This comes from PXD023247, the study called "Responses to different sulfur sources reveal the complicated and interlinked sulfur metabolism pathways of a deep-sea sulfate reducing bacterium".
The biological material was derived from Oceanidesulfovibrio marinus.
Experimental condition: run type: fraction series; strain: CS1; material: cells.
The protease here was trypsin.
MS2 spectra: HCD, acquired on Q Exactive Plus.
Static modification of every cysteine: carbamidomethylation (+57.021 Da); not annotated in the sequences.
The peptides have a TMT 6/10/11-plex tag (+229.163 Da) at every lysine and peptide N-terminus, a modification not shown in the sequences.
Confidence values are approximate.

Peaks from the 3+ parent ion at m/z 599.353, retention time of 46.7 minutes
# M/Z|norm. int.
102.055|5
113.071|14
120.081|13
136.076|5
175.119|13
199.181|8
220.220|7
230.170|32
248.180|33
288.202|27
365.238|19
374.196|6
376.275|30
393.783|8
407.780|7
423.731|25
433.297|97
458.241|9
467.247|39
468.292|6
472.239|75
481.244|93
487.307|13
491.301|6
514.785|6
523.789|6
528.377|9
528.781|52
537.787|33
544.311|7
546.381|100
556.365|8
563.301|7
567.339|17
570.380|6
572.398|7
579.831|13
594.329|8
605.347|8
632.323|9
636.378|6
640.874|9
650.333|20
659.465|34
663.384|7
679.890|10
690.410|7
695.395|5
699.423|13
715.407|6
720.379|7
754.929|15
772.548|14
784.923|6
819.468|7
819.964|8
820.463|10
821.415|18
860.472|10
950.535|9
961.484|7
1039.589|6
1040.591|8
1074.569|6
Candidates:
1) KNIFGDFVEIR | 90%
Monoisotopic mass: 1795.0398 Da
Explained intensity: 13%
Bonds covered: 6 of 10
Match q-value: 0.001
From protein: Pyruvate:ferredoxin oxidoreductase (nifJ, A0ABX6NC80)
Observed mass: 1795.037 Da
Marked peaks: 230.17 (intact tag); 288.20 (y2); 567.34 (b6^2); 754.93 (b9^2); 175.12 (y1); 120.08 (imm(F)); 640.87 (b7^2); 407.78 (b3^2); 663.38 (y5); 690.41 (b8^2); 102.06 (imm(E))